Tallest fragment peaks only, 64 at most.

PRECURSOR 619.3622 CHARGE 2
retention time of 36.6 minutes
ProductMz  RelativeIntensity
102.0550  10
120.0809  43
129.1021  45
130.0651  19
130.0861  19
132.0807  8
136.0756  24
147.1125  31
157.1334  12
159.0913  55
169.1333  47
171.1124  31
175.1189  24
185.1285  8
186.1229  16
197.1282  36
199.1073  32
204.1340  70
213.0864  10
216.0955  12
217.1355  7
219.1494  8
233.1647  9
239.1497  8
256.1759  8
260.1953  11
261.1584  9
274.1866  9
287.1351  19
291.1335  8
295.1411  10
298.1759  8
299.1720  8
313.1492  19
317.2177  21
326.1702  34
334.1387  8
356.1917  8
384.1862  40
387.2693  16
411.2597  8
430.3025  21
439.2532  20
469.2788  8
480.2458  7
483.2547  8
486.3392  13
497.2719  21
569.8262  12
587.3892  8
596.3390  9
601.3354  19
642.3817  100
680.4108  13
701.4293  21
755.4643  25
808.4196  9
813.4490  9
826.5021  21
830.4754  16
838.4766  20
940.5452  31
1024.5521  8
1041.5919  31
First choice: VPTNALPDLIGK (99%)
Mods: none; Chemical formula: C56H96N14O17; Monoisotopic mass: 1236.7078 Da; Precursor error: +1.7 ppm; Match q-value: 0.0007; Observed mass: 1236.710 Da
Peak identities: {"y1": 147.1125, "y2": 204.1340, "y3": 317.2177, "y4": 430.3025, "y6": 642.3817, "y7": 755.4643, "y8": 826.5021, "y9": 940.5452, "y10": 1041.5919, "y11^2": 569.8262, "b2": 197.1282, "b3": 298.1759, "b5": 483.2547, "b6": 596.3390, "b8": 808.4196, "y1-H2O": 129.1021, "y1-NH3": 130.0861, "y2-H2O": 186.1229, "a2": 169.1333, "int. TNA": 287.1351, "int. PTN-H2O": 295.1411, "int. NAL": 299.1720, "int. PTN": 313.1492, "int. LPD": 326.1702, "int. PTNA": 384.1862, "int. LPDL": 439.2532, "int. PTNAL": 497.2719}

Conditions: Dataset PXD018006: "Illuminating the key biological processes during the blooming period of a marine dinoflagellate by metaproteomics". Derived from Prorocentrum donghaiense. Protease for the digest: trypsin. Instrument used: Q Exactive HF. Fragmentation used: HCD.